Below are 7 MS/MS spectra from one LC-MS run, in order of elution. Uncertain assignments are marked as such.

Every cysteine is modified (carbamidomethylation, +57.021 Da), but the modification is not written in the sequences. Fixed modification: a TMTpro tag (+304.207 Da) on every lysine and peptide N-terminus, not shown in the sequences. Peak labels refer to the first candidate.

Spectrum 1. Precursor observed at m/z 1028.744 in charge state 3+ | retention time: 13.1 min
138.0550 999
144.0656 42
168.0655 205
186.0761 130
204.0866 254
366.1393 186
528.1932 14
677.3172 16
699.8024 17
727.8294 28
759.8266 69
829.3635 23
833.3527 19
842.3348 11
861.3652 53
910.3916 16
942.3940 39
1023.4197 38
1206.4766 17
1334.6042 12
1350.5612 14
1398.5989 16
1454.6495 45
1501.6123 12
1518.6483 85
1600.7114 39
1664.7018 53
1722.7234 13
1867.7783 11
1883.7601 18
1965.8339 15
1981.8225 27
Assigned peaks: none
Suggested sequence: unknown
Precursor neutral mass: 3083.210 Da

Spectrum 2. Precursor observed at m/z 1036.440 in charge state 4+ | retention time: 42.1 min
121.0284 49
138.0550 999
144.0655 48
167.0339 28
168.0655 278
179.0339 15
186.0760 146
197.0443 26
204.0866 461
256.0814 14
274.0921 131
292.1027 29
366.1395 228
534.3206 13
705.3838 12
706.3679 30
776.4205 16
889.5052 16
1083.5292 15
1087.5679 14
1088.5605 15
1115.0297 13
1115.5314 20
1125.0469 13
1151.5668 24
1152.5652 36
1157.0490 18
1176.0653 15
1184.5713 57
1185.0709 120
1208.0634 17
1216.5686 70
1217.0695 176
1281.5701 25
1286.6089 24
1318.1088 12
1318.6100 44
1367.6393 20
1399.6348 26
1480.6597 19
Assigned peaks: none
Suggested sequence: unidentified
Precursor neutral mass: 4141.731 Da

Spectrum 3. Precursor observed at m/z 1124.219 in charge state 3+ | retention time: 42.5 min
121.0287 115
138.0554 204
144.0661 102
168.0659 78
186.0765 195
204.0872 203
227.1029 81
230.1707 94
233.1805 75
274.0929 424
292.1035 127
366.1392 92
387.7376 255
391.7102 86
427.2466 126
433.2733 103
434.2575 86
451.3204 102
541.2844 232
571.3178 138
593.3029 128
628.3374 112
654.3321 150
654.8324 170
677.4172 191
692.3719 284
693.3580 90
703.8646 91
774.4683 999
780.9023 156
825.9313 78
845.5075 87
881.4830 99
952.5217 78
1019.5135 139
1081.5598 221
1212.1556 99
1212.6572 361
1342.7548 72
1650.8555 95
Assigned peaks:
451.32 → y1 +K
677.42 → y3 +PE
774.47 → y4 +P
387.74 → y4^2
845.51 → y5 +A
1342.75 → y10
434.26 → b1 +E
571.32 → b2 +H
628.34 → b3 +G
391.71 → b5^2 +PG
881.48 → b6 +V
952.52 → b7 +A
1081.56 → b8 +E
541.28 → b8^2
654.33 → b10^2 +PE
703.86 → b11^2 +V
780.90 → b13-18^2
138.06 → HexNAc fragment oxonium
144.07 → HexNAc fragment oxonium
168.07 → HexNAc-2H2O oxonium
186.08 → HexNAc-H2O oxonium
204.09 → HexNAc oxonium
274.09 → NeuAc-H2O oxonium
292.10 → NeuAc oxonium
366.14 → HexHexNAc oxonium
1212.16 → Y0^2
227.10 → internal EP
654.83 → b10^2 13C
Suggested sequence: EHGPGVAEPEVAT(+947.32)APPEK, 0.90
Calculated mass: 3369.6220 Da
Precursor neutral mass: 3369.635 Da

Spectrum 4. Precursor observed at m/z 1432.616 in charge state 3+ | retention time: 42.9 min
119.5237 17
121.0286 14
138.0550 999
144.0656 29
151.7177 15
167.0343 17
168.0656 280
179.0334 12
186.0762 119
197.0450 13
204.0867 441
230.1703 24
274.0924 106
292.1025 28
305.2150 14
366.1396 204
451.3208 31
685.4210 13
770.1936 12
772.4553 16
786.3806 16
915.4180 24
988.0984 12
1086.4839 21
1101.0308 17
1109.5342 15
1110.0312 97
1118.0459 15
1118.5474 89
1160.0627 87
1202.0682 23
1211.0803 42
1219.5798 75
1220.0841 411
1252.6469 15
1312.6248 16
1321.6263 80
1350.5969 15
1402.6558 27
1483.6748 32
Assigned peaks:
451.32 → y1 +K
685.42 → y3 +SF
772.46 → y4 +S
786.38 → b4
915.42 → b5 +E
1086.48 → b7 +GN
1350.60 → b9 +TY
138.06 → HexNAc fragment oxonium
144.07 → HexNAc fragment oxonium
168.07 → HexNAc-2H2O oxonium
186.08 → HexNAc-H2O oxonium
204.09 → HexNAc oxonium
274.09 → NeuAc-H2O oxonium
292.10 → NeuAc oxonium
366.14 → HexHexNAc oxonium
1118.55 → Y0^2
1220.08 → Y1^2
1321.63 → Y2^2
1402.66 → Y3^2
1483.67 → Y4^2
305.22 → intact tag
Suggested sequence: GCTYEGNTYNSSFK carrying about 2060 Da of N-glycan of unsettled composition, 0.90
Precursor neutral mass: 4294.826 Da

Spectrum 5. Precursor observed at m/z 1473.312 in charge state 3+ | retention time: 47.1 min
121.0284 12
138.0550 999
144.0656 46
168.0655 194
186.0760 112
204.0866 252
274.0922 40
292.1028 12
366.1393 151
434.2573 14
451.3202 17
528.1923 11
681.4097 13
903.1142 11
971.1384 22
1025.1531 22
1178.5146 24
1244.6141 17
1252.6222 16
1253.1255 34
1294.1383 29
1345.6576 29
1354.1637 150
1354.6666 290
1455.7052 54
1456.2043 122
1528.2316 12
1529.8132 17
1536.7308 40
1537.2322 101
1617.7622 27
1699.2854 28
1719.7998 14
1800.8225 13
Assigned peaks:
451.32 → y1 +K
681.41 → y3 +TE
434.26 → b1 +E
1178.51 → b7
138.06 → HexNAc fragment oxonium
144.07 → HexNAc fragment oxonium
168.07 → HexNAc-2H2O oxonium
186.08 → HexNAc-H2O oxonium
204.09 → HexNAc oxonium
274.09 → NeuAc-H2O oxonium
292.10 → NeuAc oxonium
366.14 → HexHexNAc oxonium
528.19 → Hex2HexNAc oxonium
903.11 → Y1^3
1252.62 → Y0^2
1354.16 → Y1^2
1455.71 → Y2^2
1536.73 → Y3^2
1617.76 → Y4^2
1253.13 → Y0^2 13C
1354.67 → Y1^2 13C
1456.20 → Y2^2 13C
1537.23 → Y3^2 13C
Suggested sequence: EYESYSDFERN(+1913.68)VTEK, 0.90
Calculated mass: 4416.9134 Da
Precursor neutral mass: 4416.914 Da

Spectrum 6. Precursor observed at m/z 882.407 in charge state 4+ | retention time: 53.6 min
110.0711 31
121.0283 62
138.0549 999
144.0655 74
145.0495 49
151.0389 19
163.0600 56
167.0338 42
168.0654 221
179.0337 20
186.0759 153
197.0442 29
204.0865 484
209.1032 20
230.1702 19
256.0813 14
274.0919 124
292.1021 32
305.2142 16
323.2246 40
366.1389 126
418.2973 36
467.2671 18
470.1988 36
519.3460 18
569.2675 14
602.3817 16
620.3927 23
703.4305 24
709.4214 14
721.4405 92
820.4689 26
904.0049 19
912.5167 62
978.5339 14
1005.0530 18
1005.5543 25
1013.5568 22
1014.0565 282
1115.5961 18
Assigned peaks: none
Suggested sequence: unidentified
Precursor neutral mass: 3525.599 Da

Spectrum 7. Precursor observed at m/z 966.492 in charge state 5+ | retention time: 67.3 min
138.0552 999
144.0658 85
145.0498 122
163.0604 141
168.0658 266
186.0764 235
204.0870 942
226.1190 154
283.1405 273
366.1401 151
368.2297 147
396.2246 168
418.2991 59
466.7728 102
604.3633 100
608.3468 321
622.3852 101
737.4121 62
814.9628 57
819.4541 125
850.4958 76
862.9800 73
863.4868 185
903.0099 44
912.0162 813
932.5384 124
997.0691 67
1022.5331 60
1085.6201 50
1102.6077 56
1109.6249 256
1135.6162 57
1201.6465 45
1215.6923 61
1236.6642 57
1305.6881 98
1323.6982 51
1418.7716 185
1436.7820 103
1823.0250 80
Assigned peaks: none
Suggested sequence: no peptide assigned
Precursor neutral mass: 4827.424 Da

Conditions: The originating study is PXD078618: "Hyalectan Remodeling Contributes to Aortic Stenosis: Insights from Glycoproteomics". Sample source (organism): Homo sapiens. Guanidine HCl extracts of valve leaflets; reduction, alkylation, trypsin/LysC digestion, C18 cleanup, TMTpro 16plex labelling, HILIC-Z glycopeptide enrichment into 16 fractions; nanoLC C18 on Orbitrap Ascend with HCD-alt-EThcD. The proteins were cleaved with trypsin. The fragmentation method was HCD, and the measurements were made on Orbitrap Ascend.